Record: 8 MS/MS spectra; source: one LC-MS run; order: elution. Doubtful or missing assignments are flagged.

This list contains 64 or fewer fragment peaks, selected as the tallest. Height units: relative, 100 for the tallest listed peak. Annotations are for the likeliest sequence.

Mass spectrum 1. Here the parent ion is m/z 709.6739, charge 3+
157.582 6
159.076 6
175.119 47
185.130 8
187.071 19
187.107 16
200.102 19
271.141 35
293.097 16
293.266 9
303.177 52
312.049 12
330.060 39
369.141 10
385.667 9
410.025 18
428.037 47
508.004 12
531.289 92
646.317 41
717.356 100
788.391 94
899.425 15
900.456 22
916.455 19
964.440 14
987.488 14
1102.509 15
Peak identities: 175.119 y1 | 303.177 y2 | 531.289 y4 | 646.317 y5 | 717.356 y6 | 788.391 y7 | 916.455 y8 | 987.488 y9 | 1102.509 y10 | 271.141 b3 | 899.425 y8-NH3 | 159.076 internal GE-CO | 185.130 internal AL | 187.071 internal GE | 200.102 internal AQ
Peptide: AAQAGEANGAALDAQAADVEQR, probable, 90%

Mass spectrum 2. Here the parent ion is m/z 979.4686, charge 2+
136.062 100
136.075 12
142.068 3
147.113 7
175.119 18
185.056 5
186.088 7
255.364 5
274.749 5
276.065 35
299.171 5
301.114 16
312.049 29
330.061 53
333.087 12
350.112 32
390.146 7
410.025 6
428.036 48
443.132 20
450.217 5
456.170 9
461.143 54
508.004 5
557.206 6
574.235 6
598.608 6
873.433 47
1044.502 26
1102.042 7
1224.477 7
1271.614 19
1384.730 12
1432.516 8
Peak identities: 147.113 y1 | 873.433 y8 | 1044.502 y10 | 1271.614 y12 | 1384.730 y13 | 276.065 b2 | 333.087 b3 | 461.143 b4 | 574.235 b5 | 443.132 b4-H2O | 557.206 b5-NH3 | 299.171 internal GQI | 301.114 internal DGQ | 456.170 internal PDNE
Peptide: C[Carbamidomethyl]DGQIINIGNPDNEASIK, probable, 90%

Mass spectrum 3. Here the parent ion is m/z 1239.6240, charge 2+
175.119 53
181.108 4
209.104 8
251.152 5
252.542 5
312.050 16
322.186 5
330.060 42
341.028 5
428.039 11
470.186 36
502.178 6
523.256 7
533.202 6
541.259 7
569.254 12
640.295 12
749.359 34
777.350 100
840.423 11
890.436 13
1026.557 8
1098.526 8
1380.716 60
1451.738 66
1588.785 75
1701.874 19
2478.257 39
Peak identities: 175.119 y1 | 1380.716 y12 | 1451.738 y13 | 1588.785 y14 | 1701.874 y15 | 470.186 b5 | 569.254 b6 | 640.295 b7 | 777.350 b8 | 890.436 b9 | 1098.526 b11 | 541.259 b11-NH3²⁺ | 749.359 a8 | 181.108 internal AH-CO | 209.104 internal AH | 251.152 internal HI | 322.186 internal AHI
Peptide: [Gln->pyro-Glu]-QVSDGVAHIHASFNNTIVTITDR, probable, 90%

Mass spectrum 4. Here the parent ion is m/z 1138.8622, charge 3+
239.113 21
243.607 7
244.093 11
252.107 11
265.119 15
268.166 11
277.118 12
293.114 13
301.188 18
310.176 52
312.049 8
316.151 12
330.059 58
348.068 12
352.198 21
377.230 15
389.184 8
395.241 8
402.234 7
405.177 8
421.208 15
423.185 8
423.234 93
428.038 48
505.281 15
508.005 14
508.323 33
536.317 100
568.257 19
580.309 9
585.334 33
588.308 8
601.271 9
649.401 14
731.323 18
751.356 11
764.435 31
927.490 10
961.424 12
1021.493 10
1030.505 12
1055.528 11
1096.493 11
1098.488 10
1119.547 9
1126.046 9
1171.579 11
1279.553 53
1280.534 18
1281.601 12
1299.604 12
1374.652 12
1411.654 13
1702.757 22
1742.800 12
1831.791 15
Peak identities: 310.176 y2 | 568.257 y4 | 731.323 y5 | 961.424 y7 | 1279.553 y10 | 1702.757 y13 | 1831.791 y14 | 423.234 b4 | 536.317 b5 | 649.401 b6 | 764.435 b7 | 927.490 b8 | 1299.604 b11 | 421.208 y3-H2O | 268.166 b3-H2O | 1281.601 b11-H2O | 395.241 a4 | 508.323 a5 | 239.113 internal TH | 244.093 internal QD | 265.119 internal EY-CO | 277.118 internal EF | 293.114 internal EY | 352.198 internal THI
Peptide: IATHILDYQDEGKVEFFEGNFTEYEEYK, probable, 90%

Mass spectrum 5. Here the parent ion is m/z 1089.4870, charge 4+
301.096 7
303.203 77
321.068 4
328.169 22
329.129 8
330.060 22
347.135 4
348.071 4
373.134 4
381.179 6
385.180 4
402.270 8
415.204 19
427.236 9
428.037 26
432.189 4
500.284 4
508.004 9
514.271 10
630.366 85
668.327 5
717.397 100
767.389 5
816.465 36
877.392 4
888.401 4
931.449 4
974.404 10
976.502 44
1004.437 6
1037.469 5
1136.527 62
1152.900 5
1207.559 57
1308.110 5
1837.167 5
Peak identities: 303.203 y3 | 402.270 y4 | 630.366 y6 | 717.397 y7 | 816.465 y8 | 976.502 y9 | 1136.527 y10 | 1207.559 y11 | 321.068 internal C[Carbamidomethyl]C[Carbamidomethyl] | 328.169 internal PMV | 415.204 internal VSPM | 427.236 internal PMVV
Peptide: VSIDTSSLQYENDDLM[Oxidation]RPDFNNDDYAIAC[Carbamidomethyl]C[Carbamidomethyl]VSPMVVGK, uncertain, 60%

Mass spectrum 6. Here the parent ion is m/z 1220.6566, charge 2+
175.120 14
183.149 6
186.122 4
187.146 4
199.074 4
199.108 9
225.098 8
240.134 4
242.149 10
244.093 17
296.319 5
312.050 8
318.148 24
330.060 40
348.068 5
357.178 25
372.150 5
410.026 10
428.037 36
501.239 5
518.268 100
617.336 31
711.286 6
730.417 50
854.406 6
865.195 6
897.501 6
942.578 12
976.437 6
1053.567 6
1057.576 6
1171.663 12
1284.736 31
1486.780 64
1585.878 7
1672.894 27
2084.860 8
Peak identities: 175.120 y1 | 518.268 y5 | 617.336 y6 | 730.417 y7 | 942.578 y9 | 1171.663 y11 | 1284.736 y12 | 1486.780 y14 | 1585.878 y15 | 1672.894 y16 | 501.239 y5-NH3 | 242.149 internal LQ | 244.093 internal QD | 357.178 internal LQD | 372.150 internal QDAG
Peptide: VALQDAGLSVSDINDVILVGGQTR, probable, 90%

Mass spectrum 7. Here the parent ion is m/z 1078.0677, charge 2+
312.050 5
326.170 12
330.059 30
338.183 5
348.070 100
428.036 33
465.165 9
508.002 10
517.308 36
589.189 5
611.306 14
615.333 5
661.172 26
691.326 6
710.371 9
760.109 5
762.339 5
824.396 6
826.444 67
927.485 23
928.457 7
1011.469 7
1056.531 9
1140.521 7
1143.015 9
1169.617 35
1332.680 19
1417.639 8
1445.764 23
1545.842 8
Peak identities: 517.308 y5 | 826.444 y8 | 927.485 y9 | 1056.531 y10 | 1169.617 y11 | 1332.680 y12 | 1445.764 y13 | 611.306 b6 | 710.371 b7 | 326.170 internal IDP
Peptide: GIDPEVVIYLETPPDAGTLR, uncertain, 45%; or GIDPEVVLYLETPPDAGTLR, uncertain, 45%

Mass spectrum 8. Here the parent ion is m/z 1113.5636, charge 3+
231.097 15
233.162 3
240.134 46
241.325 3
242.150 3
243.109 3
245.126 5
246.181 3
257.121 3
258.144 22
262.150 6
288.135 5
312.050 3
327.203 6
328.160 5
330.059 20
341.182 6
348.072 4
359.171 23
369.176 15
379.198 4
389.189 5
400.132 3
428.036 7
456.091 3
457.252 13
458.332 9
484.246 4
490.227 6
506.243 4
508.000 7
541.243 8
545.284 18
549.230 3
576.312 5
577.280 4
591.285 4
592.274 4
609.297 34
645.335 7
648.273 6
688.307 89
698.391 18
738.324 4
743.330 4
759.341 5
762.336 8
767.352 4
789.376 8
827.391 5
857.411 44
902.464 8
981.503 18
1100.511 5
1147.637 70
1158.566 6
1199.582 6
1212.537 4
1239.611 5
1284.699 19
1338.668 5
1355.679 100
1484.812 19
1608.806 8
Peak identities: 246.181 y2 | 458.332 y4 | 1147.637 y10 | 1284.699 y11 | 1484.812 y13 | 258.144 b3 | 484.246 b5 | 240.134 b3-H2O | 369.176 b4-H2O | 490.227 internal PTQY
Peptide: GVTEPTPTFSAC[Carbamidomethyl]FGAAFLSLHPTQYAEVLVK, uncertain, 60%

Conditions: Digestion enzyme: trypsin.